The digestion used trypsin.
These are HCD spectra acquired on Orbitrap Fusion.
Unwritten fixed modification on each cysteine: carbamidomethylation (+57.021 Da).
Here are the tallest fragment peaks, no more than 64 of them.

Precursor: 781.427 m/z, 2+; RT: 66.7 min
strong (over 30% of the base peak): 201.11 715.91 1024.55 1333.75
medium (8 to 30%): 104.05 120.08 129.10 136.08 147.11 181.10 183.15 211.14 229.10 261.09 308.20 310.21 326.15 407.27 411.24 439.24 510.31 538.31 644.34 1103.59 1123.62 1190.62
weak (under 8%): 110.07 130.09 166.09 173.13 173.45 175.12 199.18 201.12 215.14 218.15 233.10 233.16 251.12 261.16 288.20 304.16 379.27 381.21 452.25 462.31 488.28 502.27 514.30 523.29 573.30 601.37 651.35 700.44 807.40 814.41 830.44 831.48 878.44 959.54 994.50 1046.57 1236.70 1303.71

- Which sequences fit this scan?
  1. MPPLVPLYQAAYAK	99%

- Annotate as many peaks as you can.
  {"y1": 147.11, "y2": 218.15, "y3": 381.21, "y4": 452.25, "y5": 523.29, "y6": 651.35, "y7": 814.41, "y9": 1024.55, "y10": 1123.62, "y11": 1236.70, "y12": 1333.75, "y13(2+)": 715.91, "b2": 229.10, "b3": 326.15, "b4": 439.24, "b5": 538.31, "y1-H2O": 129.10, "y1-NH3": 130.09, "y2-NH3": 201.12, "a2": 201.11, "a4": 411.24, "a5": 510.31, "PL-CO internal": 183.15, "PL internal": 211.14, "PPL internal": 308.20, "PLV internal": 310.21, "PPLV internal": 407.27, "PLYQ internal": 502.27, "PLYQA internal": 573.30, "PLYQAA internal": 644.34, "imm. M": 104.05, "imm. Y": 136.08}

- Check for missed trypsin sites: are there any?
  No missed sites.

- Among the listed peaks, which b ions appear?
  b2, b3, b4 and b5.